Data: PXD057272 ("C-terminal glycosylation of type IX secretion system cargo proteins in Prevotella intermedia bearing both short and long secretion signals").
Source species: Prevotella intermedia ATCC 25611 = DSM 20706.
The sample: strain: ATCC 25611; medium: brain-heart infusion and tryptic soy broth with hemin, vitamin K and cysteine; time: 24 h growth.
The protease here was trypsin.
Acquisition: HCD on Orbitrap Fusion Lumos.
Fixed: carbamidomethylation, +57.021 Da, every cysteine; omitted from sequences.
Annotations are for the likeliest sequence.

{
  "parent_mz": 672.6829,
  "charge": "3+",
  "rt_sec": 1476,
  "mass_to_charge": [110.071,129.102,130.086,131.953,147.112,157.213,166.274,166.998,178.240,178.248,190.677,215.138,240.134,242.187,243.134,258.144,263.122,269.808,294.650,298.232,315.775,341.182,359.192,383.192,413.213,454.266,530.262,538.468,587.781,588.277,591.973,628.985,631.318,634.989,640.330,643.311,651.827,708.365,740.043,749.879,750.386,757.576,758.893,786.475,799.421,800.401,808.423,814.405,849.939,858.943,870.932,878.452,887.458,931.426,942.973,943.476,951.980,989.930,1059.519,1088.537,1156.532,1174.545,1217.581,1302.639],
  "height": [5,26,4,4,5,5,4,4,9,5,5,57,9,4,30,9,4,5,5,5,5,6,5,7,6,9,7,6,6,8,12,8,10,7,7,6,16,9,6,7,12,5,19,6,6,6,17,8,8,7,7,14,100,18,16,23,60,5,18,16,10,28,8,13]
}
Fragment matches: imm H 110.071, y1-H2O 129.102, y1-NH3 130.086, y1 147.112, a2 215.138, IK internal 242.187, b2 243.134, y2-H2O 258.144, GTVT internal 359.192, b4-H2O 383.192, y3 413.213, y9++ 530.262, y10++ 587.781, y10++ M+1 588.277, y16+++ 591.973, y5 631.318, y17+++ 634.989, y11-NH3++ 643.311, y11++ 651.827, y12++ 708.365, y13-H2O++ 749.879, y13-H2O++ M+1 750.386, y13++ 758.893, y14-H2O++ 799.421, y14++ 808.423, y15-H2O++ 849.939, y15++ 858.943, y16-H2O++ 878.452, y16++ 887.458, y8 931.426, y17-H2O++ 942.973, y17-H2O++ M+1 943.476, y17++ 951.980, y9 1059.519, y10-H2O 1156.532, y10 1174.545, y11 1302.639
Hits:
- IEGTVTIKN[+0.9840]KGNEAFHEK - 0.99
PTMs: deamidation on N9
Formula: C88H142N24O30
Precursor error: -2.7 ppm
Share of listed intensity explained: 78%
Cleavages seen: 13 of 17
Measured neutral mass: 2015.027 Da
Order not fixed by the main ion series: G11-E13, A14-F15, H16-E17